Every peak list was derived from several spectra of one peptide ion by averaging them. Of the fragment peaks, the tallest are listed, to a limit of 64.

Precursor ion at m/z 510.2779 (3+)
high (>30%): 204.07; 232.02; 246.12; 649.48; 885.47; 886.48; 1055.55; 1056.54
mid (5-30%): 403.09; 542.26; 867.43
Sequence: AC(cam)ELGLEVKPWVK - high, 90%
Modifications: carbamidomethylation on C2
Elemental formula: C70H113N17O19S
Theoretical neutral mass: 1527.8119 Da
Matched intensity: 94%
Backbone bonds with an ion: 4 of 12
Stretches of unproven order: A1-C2, E3-L4, G5-L6, E7-W11, V12-K13
Labelled peaks:
- b2, 232.02
- y7, 885.47
- y11++, 649.48
- y9, 1055.55
- a2, 204.07
- y2, 246.12
- y7 iso1, 886.48
- y9 iso1, 1056.54
- y7-H2O, 867.43

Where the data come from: Organism: Zea mays. Fragmentation: HCD. Expect fragment mass errors of up to 0.5 m/z.